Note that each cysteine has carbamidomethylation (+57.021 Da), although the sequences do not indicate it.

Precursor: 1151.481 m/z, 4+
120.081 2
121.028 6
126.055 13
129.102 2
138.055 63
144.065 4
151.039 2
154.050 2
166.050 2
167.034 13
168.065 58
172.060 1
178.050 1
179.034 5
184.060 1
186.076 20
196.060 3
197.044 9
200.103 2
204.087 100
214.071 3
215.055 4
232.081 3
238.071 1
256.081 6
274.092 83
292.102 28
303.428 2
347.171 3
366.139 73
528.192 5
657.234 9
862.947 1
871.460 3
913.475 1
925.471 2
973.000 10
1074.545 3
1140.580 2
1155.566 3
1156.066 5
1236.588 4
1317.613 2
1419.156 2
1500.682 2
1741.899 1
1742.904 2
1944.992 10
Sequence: not identified
Observed mass: 4601.895 Da

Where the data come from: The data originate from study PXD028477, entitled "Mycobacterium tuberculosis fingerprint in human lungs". The study's record names Homo sapiens and Mycobacterium tuberculosis H37Rv. The sample: material: exhaled breath condensate; extract: total protein, trypsin digest. Proteins were cut into peptides with trypsin. Acquisition was done on Q Exactive HF-X.